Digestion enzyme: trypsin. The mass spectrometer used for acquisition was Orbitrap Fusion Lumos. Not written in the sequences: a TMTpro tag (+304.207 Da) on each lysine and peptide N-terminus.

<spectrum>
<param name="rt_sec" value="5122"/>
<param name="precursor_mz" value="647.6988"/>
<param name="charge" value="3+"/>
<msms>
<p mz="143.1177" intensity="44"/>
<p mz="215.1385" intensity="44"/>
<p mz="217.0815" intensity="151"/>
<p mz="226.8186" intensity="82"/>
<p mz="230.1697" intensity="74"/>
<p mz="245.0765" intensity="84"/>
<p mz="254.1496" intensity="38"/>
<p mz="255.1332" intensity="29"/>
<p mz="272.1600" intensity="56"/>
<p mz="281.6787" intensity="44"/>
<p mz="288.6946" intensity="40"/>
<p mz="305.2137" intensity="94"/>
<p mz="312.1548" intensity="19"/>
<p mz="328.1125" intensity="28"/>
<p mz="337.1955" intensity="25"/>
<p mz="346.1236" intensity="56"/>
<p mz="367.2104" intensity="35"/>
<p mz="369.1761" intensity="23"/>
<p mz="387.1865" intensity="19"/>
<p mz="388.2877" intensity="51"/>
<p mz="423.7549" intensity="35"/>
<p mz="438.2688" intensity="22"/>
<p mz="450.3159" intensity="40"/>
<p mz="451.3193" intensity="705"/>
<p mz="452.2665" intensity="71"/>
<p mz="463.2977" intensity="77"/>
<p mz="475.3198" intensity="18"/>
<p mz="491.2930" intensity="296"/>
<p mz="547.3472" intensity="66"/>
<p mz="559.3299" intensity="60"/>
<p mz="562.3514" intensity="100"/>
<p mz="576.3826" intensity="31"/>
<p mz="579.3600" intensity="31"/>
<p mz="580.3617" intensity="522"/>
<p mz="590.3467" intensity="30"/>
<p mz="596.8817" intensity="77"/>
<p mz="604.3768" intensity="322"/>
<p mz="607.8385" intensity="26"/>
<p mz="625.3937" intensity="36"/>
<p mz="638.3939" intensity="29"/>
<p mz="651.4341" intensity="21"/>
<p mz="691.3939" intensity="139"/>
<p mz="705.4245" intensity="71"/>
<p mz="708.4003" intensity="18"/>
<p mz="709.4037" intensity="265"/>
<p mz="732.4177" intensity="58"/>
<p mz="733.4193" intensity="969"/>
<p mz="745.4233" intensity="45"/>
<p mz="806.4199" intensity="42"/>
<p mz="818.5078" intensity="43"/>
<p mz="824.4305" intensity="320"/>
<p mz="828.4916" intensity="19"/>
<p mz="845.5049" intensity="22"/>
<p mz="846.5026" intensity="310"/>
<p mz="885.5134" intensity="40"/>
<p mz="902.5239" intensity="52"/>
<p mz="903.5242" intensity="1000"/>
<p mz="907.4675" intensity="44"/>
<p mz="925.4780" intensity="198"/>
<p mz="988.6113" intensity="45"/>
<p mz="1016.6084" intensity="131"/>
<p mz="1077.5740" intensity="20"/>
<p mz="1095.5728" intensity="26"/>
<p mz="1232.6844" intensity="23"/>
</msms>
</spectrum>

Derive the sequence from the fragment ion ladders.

The uncharged mass of the precursor at m/z 647.6988 (3+) is 1940.075 Da.

The y series is read from the C-terminus and starts from water plus a proton (19.018):
y1 451.3193: +432.3015 = K(+304.21)
y2 580.3617: +129.0424 = E
y3 709.4037: +129.0420 = E
y4 824.4305: +115.0268 = D
y5 925.4780: +101.0475 = T
Between the last y ion and the whole peptide (MH+): 1015.60 = a gap (residues unknown)

Reading the b ions from the N-terminus, with a proton (1.007) as the start:
b1 491.2930: +490.2857 = W with the terminal +304.21
b2 604.3768: +113.0838 = L/I
b3 733.4193: +129.0425 = E
b4 846.5026: +113.0833 = L/I
b5 903.5242: +57.0216 = G
b6 1016.6084: +113.0842 = L/I
b8 1232.6844: +216.0760 = a gap, perhaps C + L/I, or D + T, or E + S
Delta (MH+ - H2O - last b): 690.39 = a gap (residues unknown)

Sequence matched: WLELGLTDEEK (theoretical mass 1940.075 Da). The masses do not tell L from I, so that choice is not read from the ladders.

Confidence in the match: confident, 99%
Fragment ions: 451.3193 (y(1)), 580.3617 (y(2)), 709.4037 (y(3)), 824.4305 (y(4)), 925.4780 (y(5)), 491.2930 (b(1)), 604.3768 (b(2)), 733.4193 (b(3)), 846.5026 (b(4)), 903.5242 (b(5)), 1016.6084 (b(6)), 1232.6844 (b(8)), 562.3514 (y(2)-H2O), 281.6787 (y(2)-H2O²⁺), 691.3939 (y(3)-H2O), 806.4199 (y(4)-H2O), 907.4675 (y(5)-H2O), 1077.5740 (y(7)-H2O), 828.4916 (b(4)-H2O), 885.5134 (b(5)-H2O), 463.2977 (a(1)), 576.3826 (a(2)), 705.4245 (a(3)), 818.5078 (a(4)), 988.6113 (a(6)), 215.1385 (int(LT)), 217.0815 (int(TD)), 245.0765 (int(DE)), 254.1496 (int(GLT-H2O)), 272.1600 (int(GLT)), 328.1125 (int(TDE-H2O)), 346.1236 (int(TDE)), 387.1865 (int(GLTD)), 305.2137 (whole tag)